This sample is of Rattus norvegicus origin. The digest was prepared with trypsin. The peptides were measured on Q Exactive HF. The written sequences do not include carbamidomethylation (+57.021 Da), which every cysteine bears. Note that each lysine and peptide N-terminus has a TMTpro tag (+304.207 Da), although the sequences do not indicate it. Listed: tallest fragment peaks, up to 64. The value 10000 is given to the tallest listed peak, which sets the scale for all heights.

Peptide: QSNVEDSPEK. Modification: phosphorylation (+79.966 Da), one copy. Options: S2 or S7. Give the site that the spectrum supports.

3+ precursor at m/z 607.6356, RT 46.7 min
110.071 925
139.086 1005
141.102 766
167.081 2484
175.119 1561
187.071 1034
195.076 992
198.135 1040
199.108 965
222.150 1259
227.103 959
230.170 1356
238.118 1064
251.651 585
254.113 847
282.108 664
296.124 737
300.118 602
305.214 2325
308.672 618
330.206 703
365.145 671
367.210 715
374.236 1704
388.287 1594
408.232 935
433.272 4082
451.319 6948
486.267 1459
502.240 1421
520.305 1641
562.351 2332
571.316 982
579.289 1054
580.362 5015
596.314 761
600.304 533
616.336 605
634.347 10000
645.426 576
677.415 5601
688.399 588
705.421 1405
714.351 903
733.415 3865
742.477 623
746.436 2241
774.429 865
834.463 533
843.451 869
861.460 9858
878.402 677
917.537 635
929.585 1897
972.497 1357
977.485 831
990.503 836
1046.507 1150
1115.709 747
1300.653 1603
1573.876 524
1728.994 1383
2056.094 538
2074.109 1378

The site turns out to be S7: QSNVEDS[+79.9663]PEK. Putting the modification on S7 matches b_2 at 520.305, b_3 at 634.347 and b_4 at 733.415; putting it on S2 does not.

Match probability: 0.99
Marked peaks: int PE-CO (199.11) | int PE (227.10) | whole tag (305.21) | y_3-H2O^2 (330.21) | b_1 (433.27) | y_1 (451.32) | b_2 (520.31) | y_2-H2O (562.35) | y_2 (580.36) | b_3-H2O (616.34) | b_3 (634.35) | y_3 (677.42) | a_4 (705.42) | b_4 (733.42) | y_4-H3PO4 (746.44) | y_5-H3PO4 (861.46) | b_6 (977.49) | y_6-H3PO4 (990.50) | b_7-H3PO4 (1046.51)